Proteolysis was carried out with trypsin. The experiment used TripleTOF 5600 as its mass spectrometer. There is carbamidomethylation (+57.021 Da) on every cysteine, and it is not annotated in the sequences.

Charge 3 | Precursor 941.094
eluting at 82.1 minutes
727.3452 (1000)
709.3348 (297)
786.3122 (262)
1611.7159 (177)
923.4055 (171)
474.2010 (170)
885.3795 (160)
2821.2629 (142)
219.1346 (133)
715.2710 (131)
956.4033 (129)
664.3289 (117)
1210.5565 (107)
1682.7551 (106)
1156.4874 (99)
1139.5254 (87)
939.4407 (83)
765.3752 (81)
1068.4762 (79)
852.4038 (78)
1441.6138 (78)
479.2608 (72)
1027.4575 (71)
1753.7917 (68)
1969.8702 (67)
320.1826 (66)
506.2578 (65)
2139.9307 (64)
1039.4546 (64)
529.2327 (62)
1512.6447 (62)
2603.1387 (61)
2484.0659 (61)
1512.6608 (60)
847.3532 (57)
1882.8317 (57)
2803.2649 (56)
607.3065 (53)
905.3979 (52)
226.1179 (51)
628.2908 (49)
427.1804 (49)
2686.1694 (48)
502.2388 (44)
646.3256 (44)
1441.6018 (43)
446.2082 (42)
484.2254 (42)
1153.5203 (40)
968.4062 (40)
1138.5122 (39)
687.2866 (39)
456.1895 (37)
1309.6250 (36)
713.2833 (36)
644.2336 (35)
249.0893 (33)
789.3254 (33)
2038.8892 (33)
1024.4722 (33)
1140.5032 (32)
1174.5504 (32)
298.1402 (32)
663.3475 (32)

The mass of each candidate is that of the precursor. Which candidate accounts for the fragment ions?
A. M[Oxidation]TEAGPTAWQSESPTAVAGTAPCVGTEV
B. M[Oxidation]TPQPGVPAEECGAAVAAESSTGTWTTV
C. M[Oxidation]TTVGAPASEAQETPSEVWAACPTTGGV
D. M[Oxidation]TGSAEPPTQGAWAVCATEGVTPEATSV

B = M[Oxidation]TPQPGVPAEECGAAVAAESSTGTWTTV. b and y ions matched in the spectrum: 1 for A, 25 for B, 1 for C and 1 for D.

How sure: 0.98
Annotated peaks: y2 at 219.1346; int(PQ) at 226.1179; b2 at 249.0893; int(PAE) at 298.1402; y3 at 320.1826; int(PAEE) at 427.1804; a4 at 446.2082; b4-18 at 456.1895; b4 at 474.2010; int(PQPGV) at 479.2608; y4 at 506.2578; y5 at 607.3065; int(PAEECG) at 644.2336; y6-18 at 646.3256; b7-64 at 663.3475; y6 at 664.3289; b7-18 at 709.3348; b7 at 727.3452; y7 at 765.3752; y8 at 852.4038; y9 at 939.4407; b10 at 1024.4722; y10 at 1068.4762; y11 at 1139.5254; b11 at 1153.5203; y12 at 1210.5565; y13 at 1309.6250; b14 at 1441.6138; b15 at 1512.6447; b16 at 1611.7159; b17 at 1682.7551; b18 at 1753.7917; b19 at 1882.8317; b20 at 1969.8702; b21-18 at 2038.8892; b22-18 at 2139.9307; b25-18 at 2484.0659; b26 at 2603.1387; b27-18 at 2686.1694; prec at 2821.2629